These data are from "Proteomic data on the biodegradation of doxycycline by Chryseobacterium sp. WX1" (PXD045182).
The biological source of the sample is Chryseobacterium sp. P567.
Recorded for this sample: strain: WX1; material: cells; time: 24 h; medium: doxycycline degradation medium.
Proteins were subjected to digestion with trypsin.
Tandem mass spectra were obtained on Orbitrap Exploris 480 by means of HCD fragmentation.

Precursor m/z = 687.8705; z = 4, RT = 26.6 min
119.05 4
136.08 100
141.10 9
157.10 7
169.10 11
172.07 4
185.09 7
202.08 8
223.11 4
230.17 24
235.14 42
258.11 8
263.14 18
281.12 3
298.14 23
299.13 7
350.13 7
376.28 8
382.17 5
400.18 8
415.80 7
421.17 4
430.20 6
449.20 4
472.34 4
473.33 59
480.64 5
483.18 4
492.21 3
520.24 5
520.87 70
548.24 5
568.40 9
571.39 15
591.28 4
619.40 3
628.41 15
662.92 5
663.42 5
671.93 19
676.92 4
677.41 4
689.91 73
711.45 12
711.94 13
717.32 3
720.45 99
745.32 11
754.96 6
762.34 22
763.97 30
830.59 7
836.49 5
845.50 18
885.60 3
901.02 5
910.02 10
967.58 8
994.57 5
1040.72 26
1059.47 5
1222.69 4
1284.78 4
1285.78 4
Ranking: {"VYADAAGNPAEYSPSNTPLK(tmt)PK(tmt)": "confident"}
Mods: a TMT 6/10/11-plex tag on K20 and a TMT 6/10/11-plex tag on K22 | Molecular formula: C118[13C]8H196N28[15N]2O38 | Calculated monoisotopic mass: 2747.4536 Da | Mass error: -0.3 ppm | Intensity explained: 85% | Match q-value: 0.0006 | Neutral mass: 2747.453 Da
Peak identities:
136.08 → immonium Y
141.10 → int. PA-28
157.10 → int. SP-28
169.10 → int. PA
172.07 → int. GN
185.09 → int. SP
230.17 → intact tag
235.14 → a(2)
258.11 → int. ADA
263.14 → b(2)
281.12 → int. PSN-18
298.14 → int. PAE
299.13 → int. PSN
350.13 → int. YAD
376.28 → y(1)
400.18 → int. PSNT
415.80 → y(3)(2+)
421.17 → int. YADA
449.20 → b(4)
472.34 → y(4)(2+)
473.33 → y(2)
480.64 → y(9)(3+)
520.24 → b(5)
520.87 → y(5)(2+)
548.24 → int. PAEYS
568.40 → int. PLK(tmt)
571.39 → y(6)(2+)
591.28 → b(6)
619.40 → y(7)-18(2+)
628.41 → y(7)(2+)
662.92 → y(8)-18(2+)
663.42 → y(8)-18(2+) 13C
671.93 → y(8)(2+)
711.45 → y(9)-18(2+)
711.94 → y(9)-17(2+)
720.45 → y(9)(2+)
745.32 → b(8)-17
754.96 → y(10)-18(2+)
762.34 → b(8)
763.97 → y(10)(2+)
830.59 → y(3)
836.49 → y(11)-18(2+)
845.50 → y(11)(2+)
901.02 → y(12)-18(2+)
910.02 → y(12)(2+)
1040.72 → y(5)
1059.47 → b(11)